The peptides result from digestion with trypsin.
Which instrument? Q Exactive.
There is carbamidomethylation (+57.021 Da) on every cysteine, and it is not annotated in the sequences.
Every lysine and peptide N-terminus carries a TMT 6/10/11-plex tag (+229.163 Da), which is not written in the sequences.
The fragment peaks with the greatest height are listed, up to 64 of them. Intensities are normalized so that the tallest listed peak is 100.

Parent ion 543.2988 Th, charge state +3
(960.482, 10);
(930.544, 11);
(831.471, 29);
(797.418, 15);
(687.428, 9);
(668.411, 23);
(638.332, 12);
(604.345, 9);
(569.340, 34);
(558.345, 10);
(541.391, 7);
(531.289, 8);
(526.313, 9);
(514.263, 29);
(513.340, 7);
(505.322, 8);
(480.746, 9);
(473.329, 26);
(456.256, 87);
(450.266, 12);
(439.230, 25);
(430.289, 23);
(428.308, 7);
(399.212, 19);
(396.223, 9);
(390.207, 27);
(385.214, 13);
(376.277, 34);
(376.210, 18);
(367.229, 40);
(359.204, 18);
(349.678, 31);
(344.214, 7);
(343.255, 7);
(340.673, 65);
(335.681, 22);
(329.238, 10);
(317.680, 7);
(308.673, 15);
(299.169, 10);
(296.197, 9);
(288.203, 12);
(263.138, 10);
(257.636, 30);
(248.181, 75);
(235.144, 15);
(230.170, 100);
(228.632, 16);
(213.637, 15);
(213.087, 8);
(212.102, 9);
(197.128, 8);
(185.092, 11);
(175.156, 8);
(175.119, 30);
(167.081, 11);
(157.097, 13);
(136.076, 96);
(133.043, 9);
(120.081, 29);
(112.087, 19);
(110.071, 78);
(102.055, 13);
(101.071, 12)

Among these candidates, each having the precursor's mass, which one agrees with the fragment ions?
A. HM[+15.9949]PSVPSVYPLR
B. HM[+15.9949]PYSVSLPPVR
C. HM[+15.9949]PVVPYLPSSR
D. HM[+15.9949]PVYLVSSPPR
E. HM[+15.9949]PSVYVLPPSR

HM[+15.9949]PSVYVLPPSR, candidate E. Matching b and y ions: 10 for A, 7 for B, 4 for C, 6 for D and 16 for E.

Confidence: 99%
Fragment annotation: 110.07 -> imm. H, 112.09 -> imm. R-NH3, 136.08 -> imm. Y, 157.10 -> internal PS-CO, 167.08 -> internal PS-H2O, 175.12 -> y1, 185.09 -> internal PS, 228.63 -> y4(2+), 230.17 -> cleaved tag, 235.14 -> internal VY-CO, 257.64 -> b2(2+), 263.14 -> internal VY, 340.67 -> b4-H2O(2+), 349.68 -> b4(2+), 359.20 -> y3, 367.23 -> b1, 390.21 -> b5-H2O(2+), 399.21 -> b5(2+), 439.23 -> y4-NH3, 450.27 -> b2-CH4SO, 456.26 -> y4, 480.75 -> b6(2+), 514.26 -> b2, 569.34 -> y5, 668.41 -> y6, 797.42 -> b5, 831.47 -> y7, 930.54 -> y8, 960.48 -> b6